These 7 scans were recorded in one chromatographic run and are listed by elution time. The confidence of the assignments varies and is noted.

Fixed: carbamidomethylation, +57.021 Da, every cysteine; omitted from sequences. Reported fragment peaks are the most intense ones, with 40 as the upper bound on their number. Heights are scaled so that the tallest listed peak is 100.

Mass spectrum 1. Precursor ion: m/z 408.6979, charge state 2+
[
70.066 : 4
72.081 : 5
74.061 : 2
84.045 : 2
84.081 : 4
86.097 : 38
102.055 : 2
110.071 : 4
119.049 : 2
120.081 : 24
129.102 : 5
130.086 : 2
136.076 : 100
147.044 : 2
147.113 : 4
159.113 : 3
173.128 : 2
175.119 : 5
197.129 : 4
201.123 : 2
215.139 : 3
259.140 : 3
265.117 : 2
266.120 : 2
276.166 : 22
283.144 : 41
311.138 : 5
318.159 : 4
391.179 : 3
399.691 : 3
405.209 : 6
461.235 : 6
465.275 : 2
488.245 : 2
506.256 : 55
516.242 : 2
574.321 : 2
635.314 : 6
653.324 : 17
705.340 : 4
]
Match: unassigned

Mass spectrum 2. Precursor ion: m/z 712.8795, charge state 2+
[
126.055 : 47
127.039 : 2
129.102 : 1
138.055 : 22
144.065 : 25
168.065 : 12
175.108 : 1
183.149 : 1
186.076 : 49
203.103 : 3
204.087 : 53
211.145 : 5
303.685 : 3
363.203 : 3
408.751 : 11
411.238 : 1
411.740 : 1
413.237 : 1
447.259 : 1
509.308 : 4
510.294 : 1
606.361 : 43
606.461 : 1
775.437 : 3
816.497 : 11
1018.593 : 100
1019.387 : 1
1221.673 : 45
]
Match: none found

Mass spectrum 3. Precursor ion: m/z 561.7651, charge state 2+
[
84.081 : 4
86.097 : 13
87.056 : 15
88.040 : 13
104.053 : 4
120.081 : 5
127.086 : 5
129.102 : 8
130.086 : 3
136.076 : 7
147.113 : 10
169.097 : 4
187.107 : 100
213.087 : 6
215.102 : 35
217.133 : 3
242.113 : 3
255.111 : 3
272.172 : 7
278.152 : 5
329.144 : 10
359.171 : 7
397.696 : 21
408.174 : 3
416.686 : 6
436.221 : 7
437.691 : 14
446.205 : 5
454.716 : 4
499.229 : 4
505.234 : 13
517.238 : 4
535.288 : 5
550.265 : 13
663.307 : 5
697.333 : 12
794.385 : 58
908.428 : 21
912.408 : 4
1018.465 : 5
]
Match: unknown

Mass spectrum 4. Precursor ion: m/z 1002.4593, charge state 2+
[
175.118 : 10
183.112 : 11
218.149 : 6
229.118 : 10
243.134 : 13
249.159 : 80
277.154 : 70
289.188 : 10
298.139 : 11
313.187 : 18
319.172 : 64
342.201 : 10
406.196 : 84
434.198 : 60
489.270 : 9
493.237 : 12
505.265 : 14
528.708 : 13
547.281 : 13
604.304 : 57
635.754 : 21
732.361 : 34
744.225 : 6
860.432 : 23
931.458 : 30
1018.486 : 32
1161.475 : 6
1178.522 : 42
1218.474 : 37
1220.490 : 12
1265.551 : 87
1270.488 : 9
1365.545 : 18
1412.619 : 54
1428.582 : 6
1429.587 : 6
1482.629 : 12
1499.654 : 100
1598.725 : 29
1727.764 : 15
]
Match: no peptide assigned

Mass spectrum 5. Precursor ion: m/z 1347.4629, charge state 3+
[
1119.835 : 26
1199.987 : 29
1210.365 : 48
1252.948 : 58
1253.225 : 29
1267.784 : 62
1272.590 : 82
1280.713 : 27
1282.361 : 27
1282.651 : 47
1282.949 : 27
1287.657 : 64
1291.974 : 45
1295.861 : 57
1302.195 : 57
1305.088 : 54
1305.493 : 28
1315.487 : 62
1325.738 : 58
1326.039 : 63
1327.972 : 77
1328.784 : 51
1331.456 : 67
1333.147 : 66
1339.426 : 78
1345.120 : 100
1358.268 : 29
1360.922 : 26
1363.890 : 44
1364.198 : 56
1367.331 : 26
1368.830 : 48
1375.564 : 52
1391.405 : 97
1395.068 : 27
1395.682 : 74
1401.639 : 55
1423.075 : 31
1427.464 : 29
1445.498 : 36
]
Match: none found

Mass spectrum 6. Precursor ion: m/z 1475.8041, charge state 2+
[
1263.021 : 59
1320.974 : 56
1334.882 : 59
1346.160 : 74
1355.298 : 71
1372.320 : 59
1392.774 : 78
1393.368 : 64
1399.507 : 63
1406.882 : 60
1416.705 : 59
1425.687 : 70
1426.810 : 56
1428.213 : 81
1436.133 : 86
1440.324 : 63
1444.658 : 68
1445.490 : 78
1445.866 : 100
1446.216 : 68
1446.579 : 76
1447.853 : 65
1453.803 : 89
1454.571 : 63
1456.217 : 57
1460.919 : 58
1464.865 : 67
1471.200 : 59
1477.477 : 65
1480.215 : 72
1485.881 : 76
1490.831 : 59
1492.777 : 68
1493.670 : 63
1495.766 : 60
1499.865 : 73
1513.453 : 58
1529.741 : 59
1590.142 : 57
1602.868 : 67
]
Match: unknown

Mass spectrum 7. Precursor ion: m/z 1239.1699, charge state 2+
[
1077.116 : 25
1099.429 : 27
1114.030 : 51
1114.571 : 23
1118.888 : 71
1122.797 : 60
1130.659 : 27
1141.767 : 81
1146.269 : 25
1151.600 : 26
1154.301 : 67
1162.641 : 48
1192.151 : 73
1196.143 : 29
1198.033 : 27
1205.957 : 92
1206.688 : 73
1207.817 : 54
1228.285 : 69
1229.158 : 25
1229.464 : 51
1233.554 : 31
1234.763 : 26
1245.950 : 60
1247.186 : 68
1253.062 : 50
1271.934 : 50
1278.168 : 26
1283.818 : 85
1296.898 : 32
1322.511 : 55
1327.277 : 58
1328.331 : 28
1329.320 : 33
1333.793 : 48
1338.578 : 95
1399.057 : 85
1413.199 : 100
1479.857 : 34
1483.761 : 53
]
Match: no reliable match

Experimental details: The origin of the sample is Nezara viridula. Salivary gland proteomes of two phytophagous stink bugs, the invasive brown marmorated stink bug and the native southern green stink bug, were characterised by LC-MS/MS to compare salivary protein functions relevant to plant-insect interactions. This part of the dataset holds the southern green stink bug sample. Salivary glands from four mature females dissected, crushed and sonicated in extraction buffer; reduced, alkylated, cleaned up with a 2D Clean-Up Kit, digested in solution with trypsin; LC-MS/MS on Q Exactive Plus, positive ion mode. The sample: material: salivary glands; sex and stage: mature female; extract: soluble protein extract, trypsin digest. Peptides were generated by digestion with trypsin. Note that the instrument was Q Exactive Plus.